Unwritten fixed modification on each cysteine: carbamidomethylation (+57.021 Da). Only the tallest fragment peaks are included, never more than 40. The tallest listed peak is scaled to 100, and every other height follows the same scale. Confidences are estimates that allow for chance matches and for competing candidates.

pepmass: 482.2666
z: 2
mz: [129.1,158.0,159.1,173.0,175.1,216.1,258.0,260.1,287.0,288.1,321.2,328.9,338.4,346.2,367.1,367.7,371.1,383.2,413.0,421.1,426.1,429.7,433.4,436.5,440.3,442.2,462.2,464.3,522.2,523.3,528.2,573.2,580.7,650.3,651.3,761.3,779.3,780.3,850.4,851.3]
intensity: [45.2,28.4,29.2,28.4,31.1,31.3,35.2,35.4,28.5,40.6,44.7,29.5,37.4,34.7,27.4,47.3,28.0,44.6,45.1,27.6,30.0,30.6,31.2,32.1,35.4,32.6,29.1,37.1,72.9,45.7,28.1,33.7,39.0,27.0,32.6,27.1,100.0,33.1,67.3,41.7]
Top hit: LAEQTFVR (secure)
PTMs: none
Theoretical neutral mass: 962.5185 Da
Precursor error: +0.1 ppm
Share of listed intensity explained: 32%
Cleavages seen: 6 of 7
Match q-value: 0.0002
Species: Trichodesmium erythraeum
Stretches of unproven order: F6-V7
Fragment ions: {"y1": 175.1, "y3": 421.1, "y4": 522.2, "y5": 650.3, "y6": 779.3, "y7": 850.4, "b4": 442.2, "y1-NH3": 158.0, "y6-H2O or a7": 761.3, "y6 13C": 780.3, "y7 13C": 851.3}

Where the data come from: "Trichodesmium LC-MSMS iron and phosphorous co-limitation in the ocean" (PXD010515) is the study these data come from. The sample is from Trichodesmium erythraeum IMS101. The sample: strain: IMS101. Proteolysis: trypsin. Instrument | Orbitrap Fusion. Fragments were measured at unit resolution, so match them within 0.5 m/z.